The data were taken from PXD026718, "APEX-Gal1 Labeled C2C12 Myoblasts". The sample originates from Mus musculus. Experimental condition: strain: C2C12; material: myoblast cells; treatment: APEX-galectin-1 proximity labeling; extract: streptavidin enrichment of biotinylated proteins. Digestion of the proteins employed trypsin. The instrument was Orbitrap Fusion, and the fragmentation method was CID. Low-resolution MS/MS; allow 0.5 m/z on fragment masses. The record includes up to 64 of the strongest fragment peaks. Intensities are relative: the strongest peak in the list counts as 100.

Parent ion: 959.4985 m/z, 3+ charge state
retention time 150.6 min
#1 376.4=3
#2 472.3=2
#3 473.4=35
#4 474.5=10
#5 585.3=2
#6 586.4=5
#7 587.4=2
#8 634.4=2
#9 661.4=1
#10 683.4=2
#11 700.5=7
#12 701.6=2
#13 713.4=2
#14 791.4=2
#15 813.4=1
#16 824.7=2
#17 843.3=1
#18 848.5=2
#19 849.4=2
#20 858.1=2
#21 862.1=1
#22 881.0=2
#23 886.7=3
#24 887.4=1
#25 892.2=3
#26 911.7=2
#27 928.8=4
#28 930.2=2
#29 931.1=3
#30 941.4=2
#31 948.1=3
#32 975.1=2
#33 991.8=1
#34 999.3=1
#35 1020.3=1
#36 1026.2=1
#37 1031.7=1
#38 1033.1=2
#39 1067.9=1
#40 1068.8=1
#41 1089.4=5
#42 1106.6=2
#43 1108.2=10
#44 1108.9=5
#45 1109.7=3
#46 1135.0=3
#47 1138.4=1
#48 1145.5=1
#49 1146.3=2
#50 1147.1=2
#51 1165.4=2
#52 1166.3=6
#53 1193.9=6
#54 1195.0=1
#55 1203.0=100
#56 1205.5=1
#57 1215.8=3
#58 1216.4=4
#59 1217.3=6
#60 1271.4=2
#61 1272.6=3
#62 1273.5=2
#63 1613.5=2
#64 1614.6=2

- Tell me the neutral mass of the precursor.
  2875.474 Da, i.e. (m/z − 1.00728) × 3.

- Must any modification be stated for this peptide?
  Yes, namely a TMT 6/10/11-plex tag on K23.

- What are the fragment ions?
  376.4 (y1) | 473.4 (y2) | 474.5 (y2 isotope) | 586.4 (y3) | 587.4 (y3 isotope) | 700.5 (y4) | 701.6 (y4 isotope) | 928.8 (y6) | 1146.3 (b20++) | 1203.0 (y19++ or b21++)

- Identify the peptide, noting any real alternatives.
  EITQIQDTNDINDITYADLNLPK(tmt)
Conf.: 0.99

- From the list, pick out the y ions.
  y1, y2, y3, y4 and y6.

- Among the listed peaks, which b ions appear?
  b20.

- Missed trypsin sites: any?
  Missed cleavages: none.

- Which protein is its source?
  Tyrosine-protein phosphatase non-receptor type substrate 1 (Ptpns1, Q2M4I8), residues 421 to 443 (shared; other genes: 1).